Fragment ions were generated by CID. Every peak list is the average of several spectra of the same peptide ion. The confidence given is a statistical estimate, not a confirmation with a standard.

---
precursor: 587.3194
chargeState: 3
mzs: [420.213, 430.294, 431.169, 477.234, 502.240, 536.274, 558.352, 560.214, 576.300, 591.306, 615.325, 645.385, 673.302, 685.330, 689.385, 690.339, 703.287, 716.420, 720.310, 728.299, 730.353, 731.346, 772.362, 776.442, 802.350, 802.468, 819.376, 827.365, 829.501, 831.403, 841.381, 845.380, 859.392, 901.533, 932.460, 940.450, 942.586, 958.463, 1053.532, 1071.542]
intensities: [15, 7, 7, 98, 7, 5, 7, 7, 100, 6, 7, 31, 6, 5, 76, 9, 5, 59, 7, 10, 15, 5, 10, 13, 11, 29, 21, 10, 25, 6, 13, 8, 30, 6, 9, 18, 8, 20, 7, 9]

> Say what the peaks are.
y4 420.213; internal SDLD 431.169; y5 477.234; b5 502.240; y6 576.300; b6 615.325; y7 689.385; b7 730.353; b7 iso1 731.346; y8 802.468; a8 831.403; b8-H2O 841.381; b8 859.392; y9 901.533; b9-H2O 940.450; b9 958.463; b10-H2O 1053.532; b10 1071.542

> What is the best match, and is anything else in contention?
LSVSDLDEVILVGGSTR
Confidence: near certain, 99%
Other candidates: none in contention

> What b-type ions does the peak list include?
b5, b6, b7, b8, b9 and b10.

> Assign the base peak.
Identity of m/z 576.300: y6 - the last 6 residues (VGGSTR), charge 1+.